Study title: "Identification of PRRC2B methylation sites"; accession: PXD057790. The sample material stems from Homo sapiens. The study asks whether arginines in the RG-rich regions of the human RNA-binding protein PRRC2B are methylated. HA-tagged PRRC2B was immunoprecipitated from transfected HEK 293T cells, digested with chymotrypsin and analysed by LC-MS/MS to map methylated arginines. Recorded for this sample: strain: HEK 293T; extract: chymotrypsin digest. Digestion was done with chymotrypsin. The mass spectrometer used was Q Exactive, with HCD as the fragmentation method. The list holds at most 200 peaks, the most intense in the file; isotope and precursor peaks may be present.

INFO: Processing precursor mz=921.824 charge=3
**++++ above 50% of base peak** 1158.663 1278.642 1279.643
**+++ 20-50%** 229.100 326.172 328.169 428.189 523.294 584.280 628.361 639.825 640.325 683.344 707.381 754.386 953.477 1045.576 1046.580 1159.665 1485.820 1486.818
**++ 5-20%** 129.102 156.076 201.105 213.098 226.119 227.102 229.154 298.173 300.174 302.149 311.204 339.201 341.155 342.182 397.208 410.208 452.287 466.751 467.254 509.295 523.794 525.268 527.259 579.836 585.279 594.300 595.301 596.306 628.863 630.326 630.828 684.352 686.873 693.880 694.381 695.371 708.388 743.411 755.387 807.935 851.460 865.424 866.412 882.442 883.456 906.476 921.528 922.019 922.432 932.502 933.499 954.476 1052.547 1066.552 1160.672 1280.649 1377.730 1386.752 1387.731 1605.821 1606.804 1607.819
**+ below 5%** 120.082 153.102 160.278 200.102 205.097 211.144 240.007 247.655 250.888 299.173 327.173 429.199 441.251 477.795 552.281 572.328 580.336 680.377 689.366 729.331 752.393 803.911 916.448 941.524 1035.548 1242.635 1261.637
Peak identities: 156.08 (y1) | 213.10 (y2) | 341.16 (y3) | 428.19 (y4) | 527.26 (y5) | 584.28 (y6) | 683.34 (y7) | 342.18 (y7++) | 754.39 (y8) | 882.44 (y9) | 953.48 (y10) | 1052.55 (y11) | 1278.64 (y13) | 639.83 (y13++) | 1377.73 (y14) | 689.37 (y14++) | 1605.82 (y16) | 594.30 (b5) | 707.38 (b6) | 932.50 (b9) | 466.75 (b9++) | 1045.58 (b10) | 523.29 (b10++) | 1158.66 (b11) | 579.84 (b11++) | 628.36 (b12++) | 1386.75 (b13) | 693.88 (b13++) | 1485.82 (b14) | 743.41 (b14++) | 941.52 (b18++) | 865.42 (y9-NH3) | 200.10 (internal AQ) | 201.11 (internal PM-CO) | 211.14 (internal LP) | 226.12 (internal PAG) | 227.10 (internal PE) | 229.10 (internal PM) | 299.17 (internal VAQ) | 326.17 (internal VPE) | 328.17 (internal PMV) | 339.20 (internal QLP) | 397.21 (internal PEVA) | 441.25 (internal LPMV) | 452.29 (internal PAGIL) | 525.27 (internal PEVAQ) | 596.31 (internal PEVAQA) | 327.17 (internal VPE isotope) | 467.25 (b9++ isotope) | 523.79 (b10++ isotope) | 580.34 (b11++ isotope) | 585.28 (y6 isotope) | 595.30 (b5 isotope) | 628.86 (b12++ isotope) | 640.33 (y13++ isotope) | 684.35 (y7 isotope) | 694.38 (b13++ isotope) | 708.39 (b6 isotope) | 755.39 (y8 isotope) | 933.50 (b9 isotope) | 954.48 (y10 isotope) | 1046.58 (b10 isotope) | 1159.67 (b11 isotope) | 1160.67 (b11 2nd isotope) | 1279.64 (y13 isotope) | 1280.65 (y13 2nd isotope) | 1486.82 (b14 isotope)
Putative IDs:
1. LSHQQLPAGILPMVPEVAQAVGVSQGH (0.99)
Mods: none
Calculated mass: 2762.4538 Da
Explained intensity: 82%
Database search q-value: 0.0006
From protein: Double-stranded RNA-binding protein Staufen homolog 1 (STAU1, O95793)
Species: Homo sapiens
Measured neutral mass: 2762.450 Da
Termini: one end was not made by the enzyme